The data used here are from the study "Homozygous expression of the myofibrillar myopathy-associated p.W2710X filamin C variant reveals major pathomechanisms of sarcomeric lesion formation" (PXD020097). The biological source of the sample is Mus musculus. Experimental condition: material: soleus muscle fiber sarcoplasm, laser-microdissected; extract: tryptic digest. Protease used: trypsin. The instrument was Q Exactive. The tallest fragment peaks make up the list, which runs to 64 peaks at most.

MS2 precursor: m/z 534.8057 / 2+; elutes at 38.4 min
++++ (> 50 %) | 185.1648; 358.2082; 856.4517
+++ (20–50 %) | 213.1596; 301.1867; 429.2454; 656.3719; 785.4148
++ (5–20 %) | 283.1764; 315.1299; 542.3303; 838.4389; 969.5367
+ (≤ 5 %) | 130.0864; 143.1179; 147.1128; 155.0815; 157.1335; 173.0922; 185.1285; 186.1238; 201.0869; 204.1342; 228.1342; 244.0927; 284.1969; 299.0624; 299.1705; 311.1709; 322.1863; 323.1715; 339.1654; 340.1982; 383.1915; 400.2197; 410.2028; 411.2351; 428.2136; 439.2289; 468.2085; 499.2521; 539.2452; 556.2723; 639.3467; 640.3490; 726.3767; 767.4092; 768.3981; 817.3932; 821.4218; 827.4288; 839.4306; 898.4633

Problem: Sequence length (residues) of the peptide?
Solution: A total of 11 residues.

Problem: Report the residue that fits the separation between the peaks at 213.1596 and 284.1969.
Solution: Subtraction gives 71.0373, which matches the residue mass of alanine (A) (71.0371).

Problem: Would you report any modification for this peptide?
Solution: Nope.

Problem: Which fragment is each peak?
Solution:
y1+: 147.1128
y2+: 204.1342
y3+: 301.1867
y4+: 358.2082
y5+: 429.2454
y6+: 542.3303
y7+: 656.3719
y8+: 785.4148
y9+: 856.4517
y10+: 969.5367
b2+: 213.1596
b3+: 284.1969
y1-NH3+: 130.0864
y2-H2O+: 186.1238
y3-H2O+: 283.1764
y4-H2O+: 340.1982
y7-NH3+: 639.3467
y8-H2O+: 767.4092
y9-H2O+: 838.4389
y9-NH3+: 839.4306
a2+: 185.1648
internal GP: 155.0815
internal LA-CO: 157.1335
internal AE-CO: 173.0922
internal LA: 185.1285
internal AE: 201.0869
internal NL: 228.1342
internal EN: 244.0927
internal NLA: 299.1705
internal AEN: 315.1299
internal LAEN: 428.2136

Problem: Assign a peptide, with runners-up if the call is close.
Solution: VLAENLAGPGK (prob. 0.99)